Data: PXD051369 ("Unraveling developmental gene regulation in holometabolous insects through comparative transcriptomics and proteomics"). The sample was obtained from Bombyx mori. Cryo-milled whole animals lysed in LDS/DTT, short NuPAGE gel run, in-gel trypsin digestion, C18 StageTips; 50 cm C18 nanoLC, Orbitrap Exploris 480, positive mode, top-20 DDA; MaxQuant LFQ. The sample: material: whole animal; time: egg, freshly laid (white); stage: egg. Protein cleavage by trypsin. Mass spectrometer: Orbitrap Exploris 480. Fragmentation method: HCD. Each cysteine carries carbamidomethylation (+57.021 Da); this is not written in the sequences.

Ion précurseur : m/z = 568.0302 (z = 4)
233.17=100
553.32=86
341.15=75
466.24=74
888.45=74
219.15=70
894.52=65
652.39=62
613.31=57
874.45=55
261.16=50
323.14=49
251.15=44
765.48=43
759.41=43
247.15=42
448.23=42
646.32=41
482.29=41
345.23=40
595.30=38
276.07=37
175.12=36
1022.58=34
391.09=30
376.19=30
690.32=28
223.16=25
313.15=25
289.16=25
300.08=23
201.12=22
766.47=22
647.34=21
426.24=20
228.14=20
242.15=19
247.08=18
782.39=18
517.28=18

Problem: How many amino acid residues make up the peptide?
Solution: Residues: 19.

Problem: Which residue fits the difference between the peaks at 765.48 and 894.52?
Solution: Delta = 129.04; match: glutamate (E) (residue mass 129.04).

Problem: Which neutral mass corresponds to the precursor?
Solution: 2268.092 Da [(m/z − 1.00728) × 4].

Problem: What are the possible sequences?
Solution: HLNTFMDCDLQELVAHGLR
Confidence: almost certain

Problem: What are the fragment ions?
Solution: y1 = 175.12, a2 = 223.16, internal-LN = 228.14, internal-LQ = 242.15, internal-MD = 247.08, b2 = 251.15, internal-DC = 276.07, y3 = 345.23, internal-DCD = 391.09, b4-H2O = 448.23, b4 = 466.24, y4 = 482.29, y5 = 553.32, b5-H2O = 595.30, b5 = 613.31, y6 = 652.39, y7 = 765.48, y8 = 894.52, y9 = 1022.58

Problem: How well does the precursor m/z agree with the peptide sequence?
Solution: The m/z should be 568.0268 in theory, so the error is +6.0 ppm.

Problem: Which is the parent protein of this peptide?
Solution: Proteasome subunit alpha type (A0A8R1WES0), residues 175 to 193.

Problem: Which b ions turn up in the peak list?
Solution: b2, b4 and b5.

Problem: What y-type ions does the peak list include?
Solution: y1, y3, y4, y5, y6, y7, y8 and y9.